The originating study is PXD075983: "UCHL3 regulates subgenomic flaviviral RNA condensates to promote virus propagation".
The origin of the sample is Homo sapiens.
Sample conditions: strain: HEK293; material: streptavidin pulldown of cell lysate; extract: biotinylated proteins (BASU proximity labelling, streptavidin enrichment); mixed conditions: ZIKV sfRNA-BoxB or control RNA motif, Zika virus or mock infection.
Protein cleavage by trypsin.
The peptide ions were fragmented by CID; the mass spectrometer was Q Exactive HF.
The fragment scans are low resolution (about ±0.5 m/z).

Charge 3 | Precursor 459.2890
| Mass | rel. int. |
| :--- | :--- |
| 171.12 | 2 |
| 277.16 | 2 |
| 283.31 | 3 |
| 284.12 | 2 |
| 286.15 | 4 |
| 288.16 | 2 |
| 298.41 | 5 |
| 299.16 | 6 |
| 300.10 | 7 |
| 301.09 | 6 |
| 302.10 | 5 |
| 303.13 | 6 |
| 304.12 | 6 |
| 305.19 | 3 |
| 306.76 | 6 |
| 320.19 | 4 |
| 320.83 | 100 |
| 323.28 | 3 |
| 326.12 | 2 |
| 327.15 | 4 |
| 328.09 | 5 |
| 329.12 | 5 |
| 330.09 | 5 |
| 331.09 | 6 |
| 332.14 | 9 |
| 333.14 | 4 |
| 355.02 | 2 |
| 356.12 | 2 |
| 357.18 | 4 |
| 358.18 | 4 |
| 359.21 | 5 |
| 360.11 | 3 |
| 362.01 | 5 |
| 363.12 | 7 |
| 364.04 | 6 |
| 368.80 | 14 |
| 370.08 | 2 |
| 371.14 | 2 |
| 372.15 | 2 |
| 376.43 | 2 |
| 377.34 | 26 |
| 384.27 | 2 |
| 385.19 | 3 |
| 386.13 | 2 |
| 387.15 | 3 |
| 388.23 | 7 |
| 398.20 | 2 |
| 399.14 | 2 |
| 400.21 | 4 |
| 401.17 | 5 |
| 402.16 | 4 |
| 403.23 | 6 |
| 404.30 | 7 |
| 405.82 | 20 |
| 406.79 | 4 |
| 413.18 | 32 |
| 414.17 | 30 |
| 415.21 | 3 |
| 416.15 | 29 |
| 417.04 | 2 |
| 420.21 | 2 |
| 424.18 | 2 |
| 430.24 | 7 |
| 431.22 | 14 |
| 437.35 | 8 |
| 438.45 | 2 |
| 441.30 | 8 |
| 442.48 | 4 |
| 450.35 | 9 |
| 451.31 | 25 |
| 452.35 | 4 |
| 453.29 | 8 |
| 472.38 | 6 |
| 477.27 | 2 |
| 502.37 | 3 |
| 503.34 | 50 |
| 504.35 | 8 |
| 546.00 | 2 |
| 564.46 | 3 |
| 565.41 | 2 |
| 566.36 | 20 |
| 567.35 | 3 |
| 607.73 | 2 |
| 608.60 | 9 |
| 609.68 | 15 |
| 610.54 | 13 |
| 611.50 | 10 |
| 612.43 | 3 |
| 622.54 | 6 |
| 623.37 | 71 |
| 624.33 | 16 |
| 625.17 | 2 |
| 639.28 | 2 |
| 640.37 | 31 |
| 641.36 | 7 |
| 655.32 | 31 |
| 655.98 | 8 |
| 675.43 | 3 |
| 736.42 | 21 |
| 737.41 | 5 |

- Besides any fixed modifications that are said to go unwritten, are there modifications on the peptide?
  The answer is yes: a TMTpro tag on the N-terminus and a TMTpro tag on K7.

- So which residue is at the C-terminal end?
  The residue is lysine (K).

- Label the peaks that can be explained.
  m/z 320.83: b3++
m/z 368.80: y4++
m/z 377.34: b4++
m/z 404.30: b1+
m/z 405.82: b5++
m/z 437.35: y5++
m/z 451.31: y1+
m/z 452.35: y1+ isotope
m/z 453.29: p-H2O+++
m/z 503.34: b2+
m/z 504.35: b2+ isotope
m/z 566.36: y2+
m/z 567.35: y2+ isotope
m/z 623.37: y3+
m/z 624.33: y3+ isotope
m/z 640.37: b3+
m/z 641.36: b3+ isotope
m/z 736.42: y4+
m/z 737.41: y4+ isotope

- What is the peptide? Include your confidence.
  [TMTpro]-VVHLGDK[TMTpro] - very high, 98%

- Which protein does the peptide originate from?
  5'-3' exoribonuclease 1 (XRN1, Q8IZH2), residues 759 to 765.

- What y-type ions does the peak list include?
  y1, y2, y3, y4 and y5.